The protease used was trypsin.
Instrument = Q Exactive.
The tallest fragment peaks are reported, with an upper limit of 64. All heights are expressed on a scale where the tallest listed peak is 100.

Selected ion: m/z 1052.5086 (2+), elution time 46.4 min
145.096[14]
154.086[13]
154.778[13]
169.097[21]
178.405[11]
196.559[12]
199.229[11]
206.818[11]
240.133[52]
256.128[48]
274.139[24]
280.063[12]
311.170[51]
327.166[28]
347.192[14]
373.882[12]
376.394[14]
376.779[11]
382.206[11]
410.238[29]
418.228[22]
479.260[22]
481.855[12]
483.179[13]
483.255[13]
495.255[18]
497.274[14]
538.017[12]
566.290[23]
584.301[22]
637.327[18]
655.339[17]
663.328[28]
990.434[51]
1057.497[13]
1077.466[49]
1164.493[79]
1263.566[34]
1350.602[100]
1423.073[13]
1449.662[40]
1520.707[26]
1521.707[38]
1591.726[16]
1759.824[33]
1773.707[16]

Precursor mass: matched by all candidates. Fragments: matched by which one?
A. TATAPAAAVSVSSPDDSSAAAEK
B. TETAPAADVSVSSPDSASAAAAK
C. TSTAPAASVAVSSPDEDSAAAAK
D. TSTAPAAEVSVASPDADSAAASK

Choose A, TATAPAAAVSVSSPDDSSAAAEK. Matched b and y ion counts: 15 for A, 0 for B, 0 for C and 0 for D.

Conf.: 0.99
Ion assignments:
1350.60  y14
1164.49  y12
240.13  int. APA
990.43  y10
311.17  int. APAA
1077.47  y11
256.13  b3-H2O
1449.66  y15
1521.71  y16 iso1
1263.57  y13
1759.82  y19
410.24  int. PAAAV
327.17  b4-H2O
663.33  y7
1520.71  y16
274.14  b3
566.29  b7-H2O
418.23  y4
584.30  b7
169.10  int. AP
495.26  b6-H2O
637.33  b8-H2O
655.34  b8
1591.73  y17
497.27  int. PAAAVS
145.10  a2
347.19  y3